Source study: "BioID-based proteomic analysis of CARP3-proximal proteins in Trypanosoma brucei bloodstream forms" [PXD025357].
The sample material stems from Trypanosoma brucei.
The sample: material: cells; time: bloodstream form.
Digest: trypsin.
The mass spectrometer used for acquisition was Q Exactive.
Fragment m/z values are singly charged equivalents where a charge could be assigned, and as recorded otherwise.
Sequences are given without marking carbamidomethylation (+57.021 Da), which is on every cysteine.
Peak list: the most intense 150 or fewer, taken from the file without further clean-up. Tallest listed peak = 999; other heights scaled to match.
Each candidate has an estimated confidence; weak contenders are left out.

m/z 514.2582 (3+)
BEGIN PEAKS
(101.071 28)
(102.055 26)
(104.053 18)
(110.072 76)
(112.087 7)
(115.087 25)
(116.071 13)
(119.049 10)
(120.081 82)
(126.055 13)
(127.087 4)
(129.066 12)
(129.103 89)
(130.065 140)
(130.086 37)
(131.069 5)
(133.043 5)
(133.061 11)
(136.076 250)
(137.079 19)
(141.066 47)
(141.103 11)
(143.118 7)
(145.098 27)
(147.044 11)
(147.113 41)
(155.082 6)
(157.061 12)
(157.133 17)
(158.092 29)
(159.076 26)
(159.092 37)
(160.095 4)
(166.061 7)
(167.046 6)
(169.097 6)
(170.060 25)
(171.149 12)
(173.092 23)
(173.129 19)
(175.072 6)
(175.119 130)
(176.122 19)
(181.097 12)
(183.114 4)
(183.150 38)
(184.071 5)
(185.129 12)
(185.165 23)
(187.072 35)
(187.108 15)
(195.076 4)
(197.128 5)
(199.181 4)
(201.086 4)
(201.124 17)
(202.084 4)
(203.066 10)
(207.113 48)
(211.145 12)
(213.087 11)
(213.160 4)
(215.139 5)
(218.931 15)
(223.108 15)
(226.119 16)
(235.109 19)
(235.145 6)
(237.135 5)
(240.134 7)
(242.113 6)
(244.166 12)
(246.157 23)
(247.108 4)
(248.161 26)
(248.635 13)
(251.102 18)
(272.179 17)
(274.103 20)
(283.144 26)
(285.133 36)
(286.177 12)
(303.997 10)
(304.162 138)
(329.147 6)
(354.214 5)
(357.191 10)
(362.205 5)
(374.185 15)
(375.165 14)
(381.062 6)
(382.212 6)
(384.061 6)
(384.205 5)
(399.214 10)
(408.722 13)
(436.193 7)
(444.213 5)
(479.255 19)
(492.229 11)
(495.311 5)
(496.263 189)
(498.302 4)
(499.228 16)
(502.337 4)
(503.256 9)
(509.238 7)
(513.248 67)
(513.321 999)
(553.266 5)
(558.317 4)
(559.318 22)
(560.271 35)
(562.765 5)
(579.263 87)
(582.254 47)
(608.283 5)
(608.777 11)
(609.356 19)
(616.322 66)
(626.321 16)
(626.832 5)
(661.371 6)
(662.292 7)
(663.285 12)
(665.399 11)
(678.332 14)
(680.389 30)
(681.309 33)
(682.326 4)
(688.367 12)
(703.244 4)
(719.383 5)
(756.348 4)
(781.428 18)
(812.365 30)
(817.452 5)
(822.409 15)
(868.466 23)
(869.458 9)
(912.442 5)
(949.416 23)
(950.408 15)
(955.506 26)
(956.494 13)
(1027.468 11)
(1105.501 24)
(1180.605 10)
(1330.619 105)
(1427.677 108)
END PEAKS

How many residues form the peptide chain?
The peptide is 13 residues long.

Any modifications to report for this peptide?
No reportable modification.

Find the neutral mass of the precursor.
The m/z less the proton mass (1.00728), all multiplied by 3, is 1539.753 Da.

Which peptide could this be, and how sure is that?
IPPQGVHMVYDER
Reliability: almost certain, 99%

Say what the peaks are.
101.071 imm. Q
102.055 imm. E
104.053 imm. M
110.072 imm. H
112.087 imm. R-NH3
136.076 imm. Y
137.079 imm. Y 13C
158.092 y1-NH3
175.119 y1
176.122 y1 13C
183.150 a2
211.145 b2
304.162 y2
382.212 int PQGV
444.213 y11+++
553.266 y9++
582.254 y4
608.283 y10-H2O++
608.777 y10-NH3++
616.322 int PPQGVH
681.309 y5
812.365 y6
949.416 y7
1105.501 y9
1330.619 y11
1427.677 y12